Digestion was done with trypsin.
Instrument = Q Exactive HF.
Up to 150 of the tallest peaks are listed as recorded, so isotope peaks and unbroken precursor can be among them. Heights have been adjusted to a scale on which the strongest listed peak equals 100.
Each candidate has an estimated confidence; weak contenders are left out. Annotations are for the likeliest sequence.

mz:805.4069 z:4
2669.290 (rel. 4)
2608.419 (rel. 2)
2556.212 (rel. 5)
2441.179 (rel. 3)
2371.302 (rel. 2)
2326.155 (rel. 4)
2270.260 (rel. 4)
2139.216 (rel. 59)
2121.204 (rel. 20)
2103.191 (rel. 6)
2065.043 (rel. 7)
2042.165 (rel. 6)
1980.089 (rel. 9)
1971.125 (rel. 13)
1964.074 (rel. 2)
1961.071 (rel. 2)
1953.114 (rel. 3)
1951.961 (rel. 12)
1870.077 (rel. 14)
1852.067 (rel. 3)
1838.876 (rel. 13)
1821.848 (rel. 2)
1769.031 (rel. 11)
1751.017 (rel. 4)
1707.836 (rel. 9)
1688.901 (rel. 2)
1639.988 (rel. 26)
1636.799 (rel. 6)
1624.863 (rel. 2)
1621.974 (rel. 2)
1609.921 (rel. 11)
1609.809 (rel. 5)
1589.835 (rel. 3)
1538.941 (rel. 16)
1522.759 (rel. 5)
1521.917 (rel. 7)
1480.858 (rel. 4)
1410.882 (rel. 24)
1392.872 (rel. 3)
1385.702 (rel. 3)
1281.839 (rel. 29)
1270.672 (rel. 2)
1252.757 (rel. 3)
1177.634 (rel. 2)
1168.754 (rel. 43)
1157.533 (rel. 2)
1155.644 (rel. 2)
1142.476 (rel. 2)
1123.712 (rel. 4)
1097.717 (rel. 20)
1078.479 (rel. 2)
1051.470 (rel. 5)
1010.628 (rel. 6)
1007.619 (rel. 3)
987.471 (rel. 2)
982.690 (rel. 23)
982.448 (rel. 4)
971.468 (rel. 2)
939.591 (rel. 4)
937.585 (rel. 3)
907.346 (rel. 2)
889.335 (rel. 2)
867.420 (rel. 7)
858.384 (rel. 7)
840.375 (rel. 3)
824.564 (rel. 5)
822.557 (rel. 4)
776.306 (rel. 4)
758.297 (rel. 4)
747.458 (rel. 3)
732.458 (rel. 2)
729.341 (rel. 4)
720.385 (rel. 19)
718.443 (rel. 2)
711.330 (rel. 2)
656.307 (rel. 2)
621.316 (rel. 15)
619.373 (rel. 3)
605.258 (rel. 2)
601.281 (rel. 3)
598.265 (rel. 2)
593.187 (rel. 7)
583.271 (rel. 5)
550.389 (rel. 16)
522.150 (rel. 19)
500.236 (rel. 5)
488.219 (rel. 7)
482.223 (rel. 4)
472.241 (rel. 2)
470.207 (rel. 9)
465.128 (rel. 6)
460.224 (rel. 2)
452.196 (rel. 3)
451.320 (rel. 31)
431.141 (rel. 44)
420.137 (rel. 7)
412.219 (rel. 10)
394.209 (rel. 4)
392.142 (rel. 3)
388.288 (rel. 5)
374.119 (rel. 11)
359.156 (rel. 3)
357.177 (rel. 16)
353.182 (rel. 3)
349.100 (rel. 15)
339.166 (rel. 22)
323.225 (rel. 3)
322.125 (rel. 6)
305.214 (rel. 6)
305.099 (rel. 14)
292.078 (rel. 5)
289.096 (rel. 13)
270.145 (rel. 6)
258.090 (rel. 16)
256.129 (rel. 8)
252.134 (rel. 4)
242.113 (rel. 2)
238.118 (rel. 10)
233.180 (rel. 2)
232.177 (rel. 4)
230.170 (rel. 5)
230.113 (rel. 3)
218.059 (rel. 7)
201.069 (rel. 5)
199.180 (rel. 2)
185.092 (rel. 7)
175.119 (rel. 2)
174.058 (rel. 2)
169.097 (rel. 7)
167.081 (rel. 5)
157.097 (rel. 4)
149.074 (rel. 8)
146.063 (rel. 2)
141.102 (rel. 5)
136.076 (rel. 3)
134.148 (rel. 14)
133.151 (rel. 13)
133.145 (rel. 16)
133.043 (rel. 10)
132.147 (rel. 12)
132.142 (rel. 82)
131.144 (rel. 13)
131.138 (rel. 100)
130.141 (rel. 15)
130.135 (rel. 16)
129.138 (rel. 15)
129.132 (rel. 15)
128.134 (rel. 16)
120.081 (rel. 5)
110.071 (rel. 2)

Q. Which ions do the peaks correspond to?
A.
reporter ion	128.134
reporter ion	129.132
reporter ion	129.138
reporter ion	130.135
reporter ion	130.141
reporter ion	131.138
reporter ion	131.144
reporter ion	132.142
reporter ion	132.147
immonium C(cam)	133.043
reporter ion	133.145
reporter ion	133.151
reporter ion	134.148
AP-CO internal	141.102
a1	146.063
PS-CO internal	157.097
PS-H2O internal	167.081
AP internal	169.097
b1	174.058
PS internal	185.092
C[Carbamidomethyl]G internal	218.059
TQ internal	230.113
APS-H2O internal	238.118
PAT-H2O internal	252.134
APS internal	256.129
PAT internal	270.145
C[Carbamidomethyl]GA internal	289.096
MC[Carbamidomethyl] internal	292.078
b2	305.099
cleaved tag	305.214
MC[Carbamidomethyl]G internal	349.100
PSAT internal	357.177
ETQ internal	359.156
MC[Carbamidomethyl]GA internal	420.137
y1	451.320
b3	465.128
TQEI internal	472.241
PSATM internal	488.219
PATTE internal	500.236
b4	522.150
y2	550.389
b5	593.187
PATTET internal	601.281
ADK[TMTpro] internal	619.373
ADK[TMTpro]V internal	718.443
IADK[TMTpro] internal	732.458
y3	982.690
y4	1097.717
y5	1168.754
y16-NH3++	1177.634
y6	1281.839
y7-H2O	1392.872
y7	1410.882
y8-NH3	1521.917
y8	1538.941
precursor++	1609.809
y9-H2O	1621.974
y9	1639.988
y10-H2O	1751.017
y10	1769.031
y11-H2O	1852.067
y11	1870.077
y12-H2O	1953.114
y12	1971.125
y13	2042.165
y14-H2O	2121.204
y14	2139.216
y15	2270.260
y16	2371.302
y19-H2O	2608.419

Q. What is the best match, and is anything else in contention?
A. [Acetyl]-MMC[Carbamidomethyl]GAPSATMPATTETQEIADK[TMTpro]VK[TMTpro]
Estimated confidence: 0.99
Next best: none found

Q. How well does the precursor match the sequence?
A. The calculated m/z equals 805.4070; accordingly, the error equals -0.1 ppm.